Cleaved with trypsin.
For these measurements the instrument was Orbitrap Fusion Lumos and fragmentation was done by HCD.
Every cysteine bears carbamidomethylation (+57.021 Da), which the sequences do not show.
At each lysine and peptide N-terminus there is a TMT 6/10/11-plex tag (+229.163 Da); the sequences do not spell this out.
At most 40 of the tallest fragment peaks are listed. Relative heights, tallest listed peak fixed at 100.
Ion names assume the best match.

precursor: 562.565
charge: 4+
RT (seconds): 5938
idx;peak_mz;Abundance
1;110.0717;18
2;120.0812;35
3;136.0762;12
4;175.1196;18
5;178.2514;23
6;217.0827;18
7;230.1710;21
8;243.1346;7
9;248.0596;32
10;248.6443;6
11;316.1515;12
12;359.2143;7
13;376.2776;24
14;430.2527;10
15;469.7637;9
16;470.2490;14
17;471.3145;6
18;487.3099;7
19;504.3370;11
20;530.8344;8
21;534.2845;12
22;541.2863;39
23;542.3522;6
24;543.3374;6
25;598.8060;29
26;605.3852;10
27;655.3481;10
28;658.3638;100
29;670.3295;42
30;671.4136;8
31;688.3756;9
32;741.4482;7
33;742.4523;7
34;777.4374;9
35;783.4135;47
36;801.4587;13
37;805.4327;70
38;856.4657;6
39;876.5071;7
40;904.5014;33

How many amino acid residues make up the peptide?
It has 15 residues.

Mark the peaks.
- imm. H, 110.0717
- imm. Y, 136.0762
- intact tag, 230.1710
- y1, 376.2776
- b6^2, 469.7637
- y2-17, 487.3099
- y2, 504.3370
- b7^2, 534.2845
- b8^2, 598.8060
- y3, 605.3852
- b9^2, 655.3481
- b4, 688.3756
- b5, 801.4587

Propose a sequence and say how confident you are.
SIEEIHEEIYAVTQK
Estimated confidence: 99%
Alternatives: nothing close

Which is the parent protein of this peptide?
Thymidylate kinase (tmk, B8FZX7), residues 206 to 220.

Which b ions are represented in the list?
b4, b5, b6, b7, b8 and b9.